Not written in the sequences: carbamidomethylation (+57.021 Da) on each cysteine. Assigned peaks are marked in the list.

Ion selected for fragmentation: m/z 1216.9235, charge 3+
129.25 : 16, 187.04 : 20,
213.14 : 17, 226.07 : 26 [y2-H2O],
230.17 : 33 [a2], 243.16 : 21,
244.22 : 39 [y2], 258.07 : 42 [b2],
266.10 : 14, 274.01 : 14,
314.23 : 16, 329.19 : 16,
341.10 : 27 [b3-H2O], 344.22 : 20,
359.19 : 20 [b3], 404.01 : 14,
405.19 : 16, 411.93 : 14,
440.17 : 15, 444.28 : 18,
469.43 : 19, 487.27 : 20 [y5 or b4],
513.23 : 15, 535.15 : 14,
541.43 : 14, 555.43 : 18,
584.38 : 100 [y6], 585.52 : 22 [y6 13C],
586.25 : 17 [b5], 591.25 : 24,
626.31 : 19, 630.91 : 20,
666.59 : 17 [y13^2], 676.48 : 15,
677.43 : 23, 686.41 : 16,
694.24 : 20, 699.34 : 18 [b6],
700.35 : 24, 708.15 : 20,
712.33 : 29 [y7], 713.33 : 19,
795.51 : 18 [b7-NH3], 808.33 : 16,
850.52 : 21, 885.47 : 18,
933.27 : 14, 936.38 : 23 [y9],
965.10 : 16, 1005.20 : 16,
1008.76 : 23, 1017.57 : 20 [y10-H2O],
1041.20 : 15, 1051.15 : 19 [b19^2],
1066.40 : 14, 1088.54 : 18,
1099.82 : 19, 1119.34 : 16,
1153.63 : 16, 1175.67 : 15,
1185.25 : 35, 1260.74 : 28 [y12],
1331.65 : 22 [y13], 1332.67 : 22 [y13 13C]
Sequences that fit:
1) AWTQVLLGQAEDKAEVDMDTDAPQVSHKPGGEPK at M+1, probable, 90%
Calculated mass: 3646.7573 Da | Bond coverage: 11 of 33 | Precursor neutral mass: 3647.749 Da (M+1 peak)

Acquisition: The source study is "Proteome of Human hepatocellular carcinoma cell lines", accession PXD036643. The sample was obtained from Homo sapiens. Sample conditions: run type: fraction series; strain: HCCLM3; material: cultured cells; health: hepatocellular carcinoma; medium: DMEM with 10% fetal bovine serum; extract: whole-cell lysate tryptic peptides, high-pH reversed-phase fractionated; fraction: 4. Protein digestion was performed with trypsin. The mass spectrometer used was Q Exactive HF, with HCD as the fragmentation method. Fragment m/z values are accurate only to about 0.5.